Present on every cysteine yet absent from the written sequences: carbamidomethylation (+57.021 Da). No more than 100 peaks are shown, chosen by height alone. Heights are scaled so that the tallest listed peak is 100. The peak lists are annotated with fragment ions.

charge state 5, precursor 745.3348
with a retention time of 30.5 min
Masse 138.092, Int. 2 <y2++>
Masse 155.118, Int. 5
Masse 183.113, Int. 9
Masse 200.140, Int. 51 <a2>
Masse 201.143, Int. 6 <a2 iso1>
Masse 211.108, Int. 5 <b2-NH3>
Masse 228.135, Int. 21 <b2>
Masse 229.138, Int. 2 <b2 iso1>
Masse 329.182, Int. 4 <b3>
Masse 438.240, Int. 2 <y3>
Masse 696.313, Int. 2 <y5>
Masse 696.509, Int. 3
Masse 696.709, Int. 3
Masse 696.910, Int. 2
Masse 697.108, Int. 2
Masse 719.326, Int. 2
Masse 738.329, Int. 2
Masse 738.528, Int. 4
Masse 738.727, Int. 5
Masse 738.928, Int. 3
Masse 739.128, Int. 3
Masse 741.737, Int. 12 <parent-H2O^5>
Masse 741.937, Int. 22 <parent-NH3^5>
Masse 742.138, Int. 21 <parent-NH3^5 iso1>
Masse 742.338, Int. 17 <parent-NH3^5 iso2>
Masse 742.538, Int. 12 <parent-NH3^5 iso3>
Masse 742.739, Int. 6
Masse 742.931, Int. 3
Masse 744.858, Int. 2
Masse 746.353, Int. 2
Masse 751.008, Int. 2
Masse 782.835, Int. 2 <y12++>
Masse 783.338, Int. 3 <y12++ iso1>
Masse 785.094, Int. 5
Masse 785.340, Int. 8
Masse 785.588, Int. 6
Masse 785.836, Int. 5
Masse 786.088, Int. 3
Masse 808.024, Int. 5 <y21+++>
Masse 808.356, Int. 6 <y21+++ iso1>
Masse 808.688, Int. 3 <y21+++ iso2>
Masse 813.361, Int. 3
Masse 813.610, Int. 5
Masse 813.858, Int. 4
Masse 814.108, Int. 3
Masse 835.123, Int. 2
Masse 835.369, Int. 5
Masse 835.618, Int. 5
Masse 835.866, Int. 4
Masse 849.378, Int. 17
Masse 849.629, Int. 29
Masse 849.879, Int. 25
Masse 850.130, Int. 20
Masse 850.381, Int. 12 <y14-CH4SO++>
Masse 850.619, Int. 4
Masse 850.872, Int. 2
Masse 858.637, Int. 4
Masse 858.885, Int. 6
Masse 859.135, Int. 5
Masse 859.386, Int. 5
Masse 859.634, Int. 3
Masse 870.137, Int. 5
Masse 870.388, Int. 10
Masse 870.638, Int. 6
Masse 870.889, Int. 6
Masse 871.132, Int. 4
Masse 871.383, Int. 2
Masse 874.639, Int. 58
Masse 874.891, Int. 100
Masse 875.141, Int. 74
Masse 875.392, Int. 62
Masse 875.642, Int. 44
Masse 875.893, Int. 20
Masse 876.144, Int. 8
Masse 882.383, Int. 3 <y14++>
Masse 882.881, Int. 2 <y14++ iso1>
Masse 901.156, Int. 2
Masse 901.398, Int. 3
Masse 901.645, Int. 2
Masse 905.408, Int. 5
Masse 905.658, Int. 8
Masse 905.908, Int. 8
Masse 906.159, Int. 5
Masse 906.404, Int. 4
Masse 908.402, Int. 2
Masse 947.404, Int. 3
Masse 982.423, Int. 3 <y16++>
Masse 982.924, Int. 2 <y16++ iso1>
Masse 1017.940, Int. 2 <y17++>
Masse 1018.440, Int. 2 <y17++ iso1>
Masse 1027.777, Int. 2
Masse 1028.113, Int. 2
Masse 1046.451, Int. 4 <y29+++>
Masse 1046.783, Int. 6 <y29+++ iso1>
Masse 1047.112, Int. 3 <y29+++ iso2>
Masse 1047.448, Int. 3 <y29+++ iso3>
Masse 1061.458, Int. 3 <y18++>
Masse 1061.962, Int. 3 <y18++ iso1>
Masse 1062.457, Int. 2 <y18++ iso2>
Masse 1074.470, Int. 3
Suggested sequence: NLTGSLGGGEDKGDGDKSAAEAQGM(ox)SREEYEEYQK [confident]
Modifications: oxidation on M25
Elemental formula: C151H236N44O64S
Calculated monoisotopic mass: 3721.6286 Da
Precursor mass error: +2.4 ppm
Intensity explained: 27%
Measured neutral mass: 3721.638 Da

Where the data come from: The sample originates from Homo sapiens. The proteins underwent trypsin digestion. Which fragmentation method? HCD.